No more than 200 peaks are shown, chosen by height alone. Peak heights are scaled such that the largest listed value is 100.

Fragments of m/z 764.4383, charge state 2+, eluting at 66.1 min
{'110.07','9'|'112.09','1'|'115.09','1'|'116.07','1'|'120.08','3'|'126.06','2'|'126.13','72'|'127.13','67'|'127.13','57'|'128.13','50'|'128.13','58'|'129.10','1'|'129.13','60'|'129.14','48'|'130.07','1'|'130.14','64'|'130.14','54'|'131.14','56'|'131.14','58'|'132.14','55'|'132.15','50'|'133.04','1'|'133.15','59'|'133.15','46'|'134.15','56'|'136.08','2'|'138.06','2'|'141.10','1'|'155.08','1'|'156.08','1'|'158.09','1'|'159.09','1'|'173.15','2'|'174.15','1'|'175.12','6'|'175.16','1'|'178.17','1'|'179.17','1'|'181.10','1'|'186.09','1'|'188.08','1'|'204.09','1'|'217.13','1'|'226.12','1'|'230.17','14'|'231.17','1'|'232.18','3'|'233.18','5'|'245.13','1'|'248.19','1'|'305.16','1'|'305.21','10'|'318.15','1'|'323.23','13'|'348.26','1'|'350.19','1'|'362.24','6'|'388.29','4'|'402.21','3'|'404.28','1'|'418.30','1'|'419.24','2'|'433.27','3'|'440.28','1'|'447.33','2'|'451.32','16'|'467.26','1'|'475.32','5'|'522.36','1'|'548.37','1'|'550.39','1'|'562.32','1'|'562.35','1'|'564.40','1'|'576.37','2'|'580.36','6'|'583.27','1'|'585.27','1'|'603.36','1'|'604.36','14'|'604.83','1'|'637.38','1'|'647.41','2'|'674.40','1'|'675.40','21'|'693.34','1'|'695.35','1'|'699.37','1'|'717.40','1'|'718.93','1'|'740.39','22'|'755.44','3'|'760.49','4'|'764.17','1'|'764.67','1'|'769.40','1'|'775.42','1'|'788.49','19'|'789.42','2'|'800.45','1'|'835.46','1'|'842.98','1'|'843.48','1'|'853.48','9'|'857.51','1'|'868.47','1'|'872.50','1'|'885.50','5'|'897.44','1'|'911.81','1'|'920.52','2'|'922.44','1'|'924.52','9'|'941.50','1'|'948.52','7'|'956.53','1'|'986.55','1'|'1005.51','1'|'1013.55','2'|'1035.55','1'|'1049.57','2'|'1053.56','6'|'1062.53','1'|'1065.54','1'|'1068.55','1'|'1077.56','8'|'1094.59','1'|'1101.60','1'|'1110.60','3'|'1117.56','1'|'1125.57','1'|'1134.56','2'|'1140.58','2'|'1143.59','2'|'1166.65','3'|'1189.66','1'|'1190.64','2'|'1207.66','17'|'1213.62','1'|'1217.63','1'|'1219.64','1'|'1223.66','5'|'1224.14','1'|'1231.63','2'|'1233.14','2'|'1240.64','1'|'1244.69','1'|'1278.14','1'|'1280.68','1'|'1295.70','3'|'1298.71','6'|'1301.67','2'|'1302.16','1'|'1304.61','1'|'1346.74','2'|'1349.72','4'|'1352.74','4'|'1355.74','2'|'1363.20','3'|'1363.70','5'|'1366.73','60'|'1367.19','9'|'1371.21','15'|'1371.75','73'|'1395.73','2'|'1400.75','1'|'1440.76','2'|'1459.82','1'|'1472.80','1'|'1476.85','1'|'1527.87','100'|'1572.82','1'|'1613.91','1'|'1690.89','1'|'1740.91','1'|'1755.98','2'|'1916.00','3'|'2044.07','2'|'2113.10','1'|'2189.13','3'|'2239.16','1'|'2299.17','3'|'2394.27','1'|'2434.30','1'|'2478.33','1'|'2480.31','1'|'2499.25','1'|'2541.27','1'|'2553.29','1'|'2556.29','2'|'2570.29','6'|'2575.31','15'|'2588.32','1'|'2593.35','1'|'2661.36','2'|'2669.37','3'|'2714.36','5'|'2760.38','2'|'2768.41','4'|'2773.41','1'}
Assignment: (tmtpro)-GLEAIC(cam)EK(tmtpro) 99%
Mods: a TMTpro tag on the N-terminus, carbamidomethylation on C6 and a TMTpro tag on K8 | Share of listed intensity explained: 72% | Cleavages seen: 7 of 7 | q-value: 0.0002 | From protein: Delta(24)-sterol reductase (Dhcr24, Q5BQE6) | Organism: Rattus norvegicus
Ion assignments: reporter ion at 126.13; reporter ion at 127.13; reporter ion at 127.13; reporter ion at 128.13; reporter ion at 128.13; reporter ion at 129.13; reporter ion at 129.14; reporter ion at 130.14; reporter ion at 130.14; reporter ion at 131.14; reporter ion at 131.14; reporter ion at 132.14; reporter ion at 132.15; immonium C(cam) at 133.04; reporter ion at 133.15; reporter ion at 133.15; reporter ion at 134.15; whole tag at 305.21; b1 at 362.24; a2 at 447.33; y1 at 451.32; b2 at 475.32; y2-H2O at 562.35; a3 at 576.37; y2 at 580.36; b3 at 604.36; a4 at 647.41; b4 at 675.40; y3 at 740.39; prec-H2O^2 at 755.44; a5 at 760.49; b5 at 788.49; y4-H2O at 835.46; y4 at 853.48; a6 at 920.52; y5 at 924.52; b6 at 948.52; y6-H2O at 1035.55; a7 at 1049.57; y6 at 1053.56; b7 at 1077.56; y7 at 1166.65; prec at 1527.87

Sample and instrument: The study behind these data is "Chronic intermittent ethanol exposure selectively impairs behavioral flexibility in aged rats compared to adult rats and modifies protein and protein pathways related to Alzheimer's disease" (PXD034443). Taxonomy: Rattus norvegicus. Sample conditions: material: hippocampus; time: young adult (8 weeks old at start); tmt mix: ethanol gavage and water gavage rats; fraction: 1. Protease: trypsin. Measured on Q Exactive HF.